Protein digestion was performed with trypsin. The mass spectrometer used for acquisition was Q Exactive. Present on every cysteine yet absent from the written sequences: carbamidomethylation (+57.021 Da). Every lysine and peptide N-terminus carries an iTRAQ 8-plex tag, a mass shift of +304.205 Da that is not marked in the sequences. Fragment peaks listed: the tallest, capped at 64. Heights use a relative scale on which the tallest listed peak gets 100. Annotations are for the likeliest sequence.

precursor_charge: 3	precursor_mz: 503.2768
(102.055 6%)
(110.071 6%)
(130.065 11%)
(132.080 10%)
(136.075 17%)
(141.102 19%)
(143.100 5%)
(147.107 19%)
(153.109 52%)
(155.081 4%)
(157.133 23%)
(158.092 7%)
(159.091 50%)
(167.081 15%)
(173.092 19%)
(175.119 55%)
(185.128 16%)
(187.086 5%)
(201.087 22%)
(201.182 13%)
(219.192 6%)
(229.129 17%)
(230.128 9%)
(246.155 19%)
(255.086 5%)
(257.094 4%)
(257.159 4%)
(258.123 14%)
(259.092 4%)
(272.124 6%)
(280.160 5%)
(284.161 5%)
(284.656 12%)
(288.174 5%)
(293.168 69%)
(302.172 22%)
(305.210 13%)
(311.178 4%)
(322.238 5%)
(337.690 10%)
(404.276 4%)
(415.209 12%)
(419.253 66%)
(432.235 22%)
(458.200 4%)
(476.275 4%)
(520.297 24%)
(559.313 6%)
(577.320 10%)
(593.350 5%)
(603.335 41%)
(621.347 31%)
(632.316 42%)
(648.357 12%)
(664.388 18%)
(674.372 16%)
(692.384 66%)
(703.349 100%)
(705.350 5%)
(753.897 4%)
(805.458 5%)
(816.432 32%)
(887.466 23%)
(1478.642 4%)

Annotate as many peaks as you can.
y1	175.119
y2	246.155
y3	432.235
y5	632.316
y6	703.349
y7	816.432
y8	887.466
b1	419.253
b2	520.297
b3	621.347
b4	692.384
b5	805.458
y1-NH3	158.092
y2-NH3	229.129
y3-NH3	415.209
b3-H2O	603.335
b4-H2O	674.372
a3	593.350
a4	664.388
int(TA-H2O)	155.081
int(AI-CO)	157.133
int(TA)	173.092
int(AI)	185.128
int(AE)	201.087
int(AW-CO)	230.128
int(AW)	258.123
int(AEA)	272.124
int(AEAW)	458.200
immonium E	102.055
immonium W	159.091
tag ion	305.210

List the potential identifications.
{"NTTAIAEAWAR": "99%"}

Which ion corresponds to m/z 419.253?
At m/z 419.253: b1, corresponding to the first residue (N), charge 1+.

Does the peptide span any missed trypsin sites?
No site was missed.